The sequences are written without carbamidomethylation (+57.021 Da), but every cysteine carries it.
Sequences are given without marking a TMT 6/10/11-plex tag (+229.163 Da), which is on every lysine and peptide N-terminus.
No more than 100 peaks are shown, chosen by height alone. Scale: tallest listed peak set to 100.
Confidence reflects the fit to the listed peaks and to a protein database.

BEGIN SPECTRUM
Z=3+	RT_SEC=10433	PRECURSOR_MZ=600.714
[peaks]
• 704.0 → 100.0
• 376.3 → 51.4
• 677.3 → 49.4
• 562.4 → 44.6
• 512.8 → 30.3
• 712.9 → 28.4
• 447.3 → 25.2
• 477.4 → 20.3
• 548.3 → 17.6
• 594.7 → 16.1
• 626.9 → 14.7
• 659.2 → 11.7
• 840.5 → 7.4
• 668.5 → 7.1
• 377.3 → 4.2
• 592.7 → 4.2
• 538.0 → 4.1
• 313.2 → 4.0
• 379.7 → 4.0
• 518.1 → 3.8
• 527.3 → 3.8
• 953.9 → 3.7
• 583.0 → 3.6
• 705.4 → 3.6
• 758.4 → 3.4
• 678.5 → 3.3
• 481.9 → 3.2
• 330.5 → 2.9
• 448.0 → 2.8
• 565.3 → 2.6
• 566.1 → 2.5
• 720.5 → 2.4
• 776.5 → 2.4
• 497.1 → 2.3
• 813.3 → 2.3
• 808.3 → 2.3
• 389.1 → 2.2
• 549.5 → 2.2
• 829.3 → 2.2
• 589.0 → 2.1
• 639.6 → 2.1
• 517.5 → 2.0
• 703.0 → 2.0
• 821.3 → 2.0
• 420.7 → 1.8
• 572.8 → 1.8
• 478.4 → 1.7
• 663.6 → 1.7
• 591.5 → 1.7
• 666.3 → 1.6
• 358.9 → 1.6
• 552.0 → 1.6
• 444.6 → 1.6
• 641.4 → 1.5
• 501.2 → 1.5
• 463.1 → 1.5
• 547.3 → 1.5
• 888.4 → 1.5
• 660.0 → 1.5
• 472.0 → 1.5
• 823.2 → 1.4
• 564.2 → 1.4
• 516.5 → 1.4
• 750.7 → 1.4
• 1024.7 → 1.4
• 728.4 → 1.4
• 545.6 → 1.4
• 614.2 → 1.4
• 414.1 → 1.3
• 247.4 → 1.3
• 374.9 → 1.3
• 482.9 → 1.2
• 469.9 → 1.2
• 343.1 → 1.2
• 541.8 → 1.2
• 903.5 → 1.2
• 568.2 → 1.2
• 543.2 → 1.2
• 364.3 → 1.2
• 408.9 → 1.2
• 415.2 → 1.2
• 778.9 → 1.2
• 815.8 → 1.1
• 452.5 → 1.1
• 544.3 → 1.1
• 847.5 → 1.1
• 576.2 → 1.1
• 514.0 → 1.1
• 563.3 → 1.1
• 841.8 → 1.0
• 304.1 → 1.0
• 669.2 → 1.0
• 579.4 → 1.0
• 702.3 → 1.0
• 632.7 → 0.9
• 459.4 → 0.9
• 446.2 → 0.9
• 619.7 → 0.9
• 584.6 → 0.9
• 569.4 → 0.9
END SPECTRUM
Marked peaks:
y1 376.3
y2 447.3
y3 548.3
y4 677.3
y5 776.5
b6 840.5
b7++ 477.4
b8++ 512.8
b9++ 562.4
b10++ 626.9
b12++ 712.9
y4-H2O 659.2
y5-H2O 758.4
b12-H2O++ 704.0
p-H2O+++ 594.7
y1 iso1 377.3
y4 iso1 678.5
Plausible peptides:
- ALEALLLAVETAK - very high
PTMs: only the fixed ones
Elemental formula: C77[13C]8H148N16[15N]2O23
Explained intensity: 74%
Bonds covered: 7 of 12
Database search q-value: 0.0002
Source protein: Carbohydrate kinase family protein (PAPYR_4994, A0ABQ8UK58)
Location: 165-177
Species: Paratrimastix pyriformis
Neutral mass: 1799.120 Da
Order taken from the database: A1-L6

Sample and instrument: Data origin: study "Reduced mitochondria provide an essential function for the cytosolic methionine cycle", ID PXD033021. The material is from Paratrimastix pyriformis. Recorded for this sample: material: cells; tmt channels: differential centrifugation subcellular fractions (LOPIT). Proteins were proteolysed with trypsin. Tandem mass spectra were obtained on Orbitrap Fusion by means of CID fragmentation. Fragment masses are of low resolution, good to about 0.5 m/z.